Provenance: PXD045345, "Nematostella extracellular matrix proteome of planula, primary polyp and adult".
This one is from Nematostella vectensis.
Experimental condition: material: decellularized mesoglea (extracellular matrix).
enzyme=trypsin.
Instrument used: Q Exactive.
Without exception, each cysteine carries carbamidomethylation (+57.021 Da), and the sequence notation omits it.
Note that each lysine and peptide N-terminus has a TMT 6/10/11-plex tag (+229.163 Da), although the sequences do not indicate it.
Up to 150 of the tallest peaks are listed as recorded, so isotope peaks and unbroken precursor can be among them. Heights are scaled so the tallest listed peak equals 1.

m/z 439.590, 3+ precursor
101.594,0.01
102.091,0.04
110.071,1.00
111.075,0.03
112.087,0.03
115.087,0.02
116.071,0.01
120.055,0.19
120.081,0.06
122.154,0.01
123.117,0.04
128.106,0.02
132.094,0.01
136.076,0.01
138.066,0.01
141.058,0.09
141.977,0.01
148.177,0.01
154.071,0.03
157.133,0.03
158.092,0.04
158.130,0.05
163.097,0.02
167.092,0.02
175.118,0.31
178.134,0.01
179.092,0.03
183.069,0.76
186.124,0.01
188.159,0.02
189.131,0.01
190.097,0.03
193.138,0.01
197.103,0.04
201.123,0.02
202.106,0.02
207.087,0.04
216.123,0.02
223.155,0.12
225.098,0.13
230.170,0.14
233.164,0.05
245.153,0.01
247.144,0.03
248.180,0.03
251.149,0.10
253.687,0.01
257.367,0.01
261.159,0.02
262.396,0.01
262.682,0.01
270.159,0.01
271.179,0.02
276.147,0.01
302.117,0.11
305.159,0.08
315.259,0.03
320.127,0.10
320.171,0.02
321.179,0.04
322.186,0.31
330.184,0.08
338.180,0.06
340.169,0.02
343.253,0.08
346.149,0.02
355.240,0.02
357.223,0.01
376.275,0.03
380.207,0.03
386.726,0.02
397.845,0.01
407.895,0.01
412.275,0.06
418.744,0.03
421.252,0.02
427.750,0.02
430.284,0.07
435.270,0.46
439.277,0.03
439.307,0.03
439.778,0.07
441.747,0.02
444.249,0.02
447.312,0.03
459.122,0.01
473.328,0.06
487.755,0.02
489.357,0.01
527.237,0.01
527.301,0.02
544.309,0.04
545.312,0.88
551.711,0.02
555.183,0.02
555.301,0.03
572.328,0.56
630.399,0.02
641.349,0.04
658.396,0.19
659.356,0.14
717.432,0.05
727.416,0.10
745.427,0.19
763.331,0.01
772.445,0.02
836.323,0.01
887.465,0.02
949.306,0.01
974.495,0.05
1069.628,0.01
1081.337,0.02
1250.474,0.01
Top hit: LSDLSHIFR (99%)
Modified residues: only the fixed ones | Formula: C57[13C]4H98N15[15N]O16 | Bond coverage: 8 of 8 | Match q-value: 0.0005 | Protein: COR domain-containing protein (NEMVEDRAFT_v1g224061, A7T966) | Residues: 76-84 | Neutral mass: 1315.748 Da
Ion assignments:
| m/z | ion |
|---|---|
| 110.071 | Imm-H |
| 545.312 | b3 |
| 572.328 | y4 |
| 435.270 | y3 |
| 175.118 | y1 |
| 322.186 | y2 |
| 658.396 | b4 |
| 745.427 | b5 |
| 230.170 | whole tag |
| 659.356 | y5 |
| 225.098 | int. SH |
| 223.155 | int. HI-CO |
| 727.416 | b5-H2O |
| 251.149 | int. HI |
| 330.184 | y5++ |
| 343.253 | b1 |
| 305.159 | y2-NH3 |
| 430.284 | b2 |
| 338.180 | int. LSH |
| 412.275 | b2-H2O |
| 120.081 | Imm-F |
| 717.432 | a5 |
| 233.164 | int. IF-CO |
| 974.495 | y8 |
| 158.092 | y1-NH3 |
| 321.179 | y5-H2O++ |
| 197.103 | int. SH-CO |
| 641.349 | y5-H2O |
| 207.087 | int. SH-H2O |
| 555.301 | y4-NH3 |
| 315.259 | a1 |
| 112.087 | Imm-R-NH3 |
| 111.075 | Imm-H iso1 |
| 527.301 | b3-H2O |
| 261.159 | int. IF |
| 386.726 | y6++ |
| 320.171 | int. LSH-H2O |
| 887.465 | y7 |
| 630.399 | a4 |
| 201.123 | int. LS |
| 487.755 | y8++ |
| 772.445 | y6 |
| 441.747 | b6++ |